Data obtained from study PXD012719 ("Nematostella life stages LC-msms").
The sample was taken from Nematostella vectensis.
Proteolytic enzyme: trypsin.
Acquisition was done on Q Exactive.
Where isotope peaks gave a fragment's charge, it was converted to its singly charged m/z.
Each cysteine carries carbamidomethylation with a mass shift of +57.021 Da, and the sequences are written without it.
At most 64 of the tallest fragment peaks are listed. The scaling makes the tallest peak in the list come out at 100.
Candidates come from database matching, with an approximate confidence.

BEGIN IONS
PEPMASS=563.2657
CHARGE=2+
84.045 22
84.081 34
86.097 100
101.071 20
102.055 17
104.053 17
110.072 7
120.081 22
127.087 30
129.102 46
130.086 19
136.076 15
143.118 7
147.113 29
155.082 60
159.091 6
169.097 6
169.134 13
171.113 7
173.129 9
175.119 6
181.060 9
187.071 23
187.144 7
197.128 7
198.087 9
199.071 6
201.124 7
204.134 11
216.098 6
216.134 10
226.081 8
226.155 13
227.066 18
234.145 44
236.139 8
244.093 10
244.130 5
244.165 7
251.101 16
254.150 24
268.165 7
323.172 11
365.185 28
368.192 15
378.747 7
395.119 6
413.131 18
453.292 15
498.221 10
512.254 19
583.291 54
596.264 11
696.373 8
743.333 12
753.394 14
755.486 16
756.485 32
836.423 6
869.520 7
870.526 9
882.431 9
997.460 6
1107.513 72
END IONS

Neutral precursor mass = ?
Using (m/z − 1.00728) × 2, the mass is 1124.517 Da.

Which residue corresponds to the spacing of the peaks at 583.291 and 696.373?
Measured gap 113.082 versus residue mass 113.084: a match to leucine or isoleucine (L/I).

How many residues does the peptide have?
10 amino acid residues.

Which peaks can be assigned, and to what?
imm E-H2O: 84.045
imm K-NH3: 84.081
imm L/I: 86.097
a1: 101.071
imm E: 102.055
imm M: 104.053
imm F: 120.081
y1-H2O: 129.102
y1-NH3: 130.086
internal GI-CO: 143.118
y1: 147.113
internal GI: 171.113
internal EG: 187.071
a2: 216.098
y2-H2O: 216.134
b2-H2O: 226.081
b2-NH3: 227.066
y2: 234.145
b2: 244.093
y3: 365.185
y7-H2O(2+): 368.192
b4-NH3: 413.131
y4: 512.254
y5: 583.291
b6-H2O: 596.264
y6: 696.373
b7-H2O: 743.333
y7: 753.394
y8: 882.431
y9: 997.460

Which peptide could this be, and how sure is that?
QDEGIAFMSK
Probability: 99%

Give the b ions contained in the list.
b2.